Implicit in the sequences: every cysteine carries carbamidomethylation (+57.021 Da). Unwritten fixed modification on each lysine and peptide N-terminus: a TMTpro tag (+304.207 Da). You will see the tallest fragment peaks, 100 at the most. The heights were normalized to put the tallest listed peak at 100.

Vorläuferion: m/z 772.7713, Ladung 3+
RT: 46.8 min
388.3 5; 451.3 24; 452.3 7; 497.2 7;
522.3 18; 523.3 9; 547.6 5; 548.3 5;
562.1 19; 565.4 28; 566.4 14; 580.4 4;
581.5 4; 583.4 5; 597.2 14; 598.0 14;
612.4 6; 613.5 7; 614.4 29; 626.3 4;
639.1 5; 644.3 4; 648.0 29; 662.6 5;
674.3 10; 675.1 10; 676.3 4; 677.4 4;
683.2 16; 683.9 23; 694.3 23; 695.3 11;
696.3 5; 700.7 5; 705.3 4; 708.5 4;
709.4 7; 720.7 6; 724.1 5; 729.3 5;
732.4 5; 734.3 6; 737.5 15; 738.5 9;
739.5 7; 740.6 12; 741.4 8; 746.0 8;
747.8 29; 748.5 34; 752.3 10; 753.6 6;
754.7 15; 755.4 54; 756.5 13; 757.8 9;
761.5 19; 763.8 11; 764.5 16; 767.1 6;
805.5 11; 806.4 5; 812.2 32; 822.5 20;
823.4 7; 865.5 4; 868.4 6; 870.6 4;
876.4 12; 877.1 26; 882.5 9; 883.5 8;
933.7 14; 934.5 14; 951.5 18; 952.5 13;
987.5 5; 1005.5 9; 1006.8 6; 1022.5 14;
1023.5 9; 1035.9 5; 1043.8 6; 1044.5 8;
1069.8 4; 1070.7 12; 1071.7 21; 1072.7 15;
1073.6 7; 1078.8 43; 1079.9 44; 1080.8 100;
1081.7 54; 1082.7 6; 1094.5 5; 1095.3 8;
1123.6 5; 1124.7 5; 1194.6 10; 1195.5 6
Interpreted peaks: 451.3 is y1; 565.4 is y2; 694.3 is y3; 822.5 is y4; 951.5 is y5; 1022.5 is y6; 1123.6 is y7; 1194.6 is y8; 737.5 is b1; 865.5 is b2; 648.0 is b6^2; 812.2 is b9^2; 876.4 is b10^2; 933.7 is b11^2; 548.3 is y2-NH3; 805.5 is y4-NH3; 1005.5 is y6-NH3; 562.1 is b4^2 or y7^2; 452.3 is y1 13C; 566.4 is y2 13C; 695.3 is y3 13C; 738.5 is b1 13C; 806.4 is y4-NH3 13C; 823.4 is y4 13C; 952.5 is y5 13C; 1023.5 is y6 13C; 1124.7 is y7 13C; 1195.5 is y8 13C
Best match: KQQEATAEQENK [99%]
Mods: only the fixed ones
Calculated mass: 2315.2903 Da
Error: +0.8 ppm
Explained intensity: 29%
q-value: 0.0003
Protein's organism: Homo sapiens
Order not shown by the fragments: Q3-E4

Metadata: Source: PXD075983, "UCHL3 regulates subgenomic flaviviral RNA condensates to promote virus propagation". The sample under study is from Homo sapiens. The sample: strain: HEK293; material: streptavidin pulldown of cell lysate; extract: biotinylated proteins (BASU proximity labelling, streptavidin enrichment); mixed conditions: ZIKV sfRNA-BoxB or control RNA motif, Zika virus or mock infection. The protease here was trypsin. Instrument and fragmentation method: Q Exactive HF, CID. MS2 resolution: low (0.5 m/z tolerance).